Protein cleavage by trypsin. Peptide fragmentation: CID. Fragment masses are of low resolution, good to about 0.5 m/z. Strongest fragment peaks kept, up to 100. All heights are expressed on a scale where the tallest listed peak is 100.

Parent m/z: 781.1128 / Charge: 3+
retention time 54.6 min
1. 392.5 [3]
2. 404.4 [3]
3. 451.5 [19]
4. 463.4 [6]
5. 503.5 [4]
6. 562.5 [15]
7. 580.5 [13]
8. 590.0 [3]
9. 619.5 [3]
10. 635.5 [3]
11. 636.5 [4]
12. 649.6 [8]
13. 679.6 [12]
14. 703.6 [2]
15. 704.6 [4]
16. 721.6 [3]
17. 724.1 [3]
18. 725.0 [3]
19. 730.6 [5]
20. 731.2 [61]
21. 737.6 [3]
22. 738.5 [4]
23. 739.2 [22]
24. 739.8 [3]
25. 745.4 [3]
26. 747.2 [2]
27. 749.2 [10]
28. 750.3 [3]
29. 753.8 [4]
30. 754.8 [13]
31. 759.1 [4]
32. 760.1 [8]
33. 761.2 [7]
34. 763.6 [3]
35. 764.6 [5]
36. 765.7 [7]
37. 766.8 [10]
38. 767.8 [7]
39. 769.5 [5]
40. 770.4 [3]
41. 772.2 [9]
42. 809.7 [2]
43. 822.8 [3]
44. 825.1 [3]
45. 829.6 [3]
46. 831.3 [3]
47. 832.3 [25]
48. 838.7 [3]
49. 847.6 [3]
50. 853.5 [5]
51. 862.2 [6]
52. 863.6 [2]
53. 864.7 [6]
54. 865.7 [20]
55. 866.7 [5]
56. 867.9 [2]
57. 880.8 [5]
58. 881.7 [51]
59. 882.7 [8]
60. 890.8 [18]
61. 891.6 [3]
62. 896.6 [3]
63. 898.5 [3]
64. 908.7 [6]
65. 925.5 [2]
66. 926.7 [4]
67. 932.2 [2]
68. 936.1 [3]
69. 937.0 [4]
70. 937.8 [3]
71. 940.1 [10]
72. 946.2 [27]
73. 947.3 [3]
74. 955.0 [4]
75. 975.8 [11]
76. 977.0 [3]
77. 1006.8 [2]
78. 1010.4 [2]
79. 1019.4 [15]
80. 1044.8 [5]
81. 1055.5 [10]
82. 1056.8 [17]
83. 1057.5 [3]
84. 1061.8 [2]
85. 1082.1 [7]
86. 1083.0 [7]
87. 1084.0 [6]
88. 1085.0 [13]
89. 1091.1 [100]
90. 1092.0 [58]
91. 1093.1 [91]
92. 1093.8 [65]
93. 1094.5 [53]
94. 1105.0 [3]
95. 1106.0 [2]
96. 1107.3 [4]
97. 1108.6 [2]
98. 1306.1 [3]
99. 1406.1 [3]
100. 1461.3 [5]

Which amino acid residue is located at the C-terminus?
It is lysine (K).

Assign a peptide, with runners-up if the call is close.
(+304.21)-SAVGFDYK(+304.21)GEVEK(+304.21) 99%

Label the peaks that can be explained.
392.5 (b1) | 451.5 (y1) | 463.4 (b2) | 562.5 (b3) | 580.5 (y2) | 619.5 (b4) | 649.6 (y6(2+)) | 679.6 (y3) | 731.2 (y7(2+)) | 739.2 (b8(2+)) | 832.3 (b10(2+)) | 847.6 (y5-H2O) | 862.2 (y9(2+)) | 863.6 (b6-H2O) | 865.7 (y5) | 866.7 (y5 13C) | 881.7 (b11(2+) or b6) | 890.8 (y10(2+)) | 940.1 (y11(2+)) | 946.2 (b12(2+)) | 975.8 (y12(2+)) | 1044.8 (b7)

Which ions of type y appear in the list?
y1, y2, y3, y5, y6, y7, y9, y10, y11 and y12.

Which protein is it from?
Hematopoietic lineage cell-specific protein (HCLS1, P14317), residues 134 to 146.

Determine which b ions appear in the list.
b1, b2, b3, b4, b7, b8, b10 and b12.

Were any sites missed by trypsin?
1, namely after K8.